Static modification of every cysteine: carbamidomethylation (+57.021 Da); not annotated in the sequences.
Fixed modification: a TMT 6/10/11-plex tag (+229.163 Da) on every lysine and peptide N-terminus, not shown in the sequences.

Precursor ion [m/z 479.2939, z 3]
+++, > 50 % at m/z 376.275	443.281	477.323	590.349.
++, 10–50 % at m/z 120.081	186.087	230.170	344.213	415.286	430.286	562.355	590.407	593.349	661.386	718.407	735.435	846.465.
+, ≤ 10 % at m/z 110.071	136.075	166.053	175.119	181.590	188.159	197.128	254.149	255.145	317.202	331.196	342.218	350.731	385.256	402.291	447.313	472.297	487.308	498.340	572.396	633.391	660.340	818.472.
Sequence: GGVFAGQLTK
Confidence: 0.99
Mods: only the fixed ones
Molecular formula: C60[13C]8H112N14[15N]2O17
Calculated mass: 1434.8600 Da
Explained intensity: 80%
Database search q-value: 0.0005
Residues the ladder does not order: G1-G2
Peak labels:
- 376.275: y1
- 477.323: y2
- 590.407: y3
- 344.213: b2
- 443.281: b3
- 590.349: b4
- 661.386: b5
- 718.407: b6
- 846.465: b7
- 572.396: y3-18
- 350.731: y4-18^2
- 415.286: a3
- 562.355: a4
- 633.391: a5
- 818.472: a7
- 186.087: int. GQ
- 120.081: imm F
- 230.170: whole tag

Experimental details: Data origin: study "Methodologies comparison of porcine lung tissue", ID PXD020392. Taxonomy: Sus scrofa domesticus. Recorded for this sample: material: lung tissue; tmt mix: control and hydrogen sulfide inhalation lung samples; fraction: fraction 4. Protease for the digest: trypsin. Setup: Orbitrap Fusion Lumos, HCD.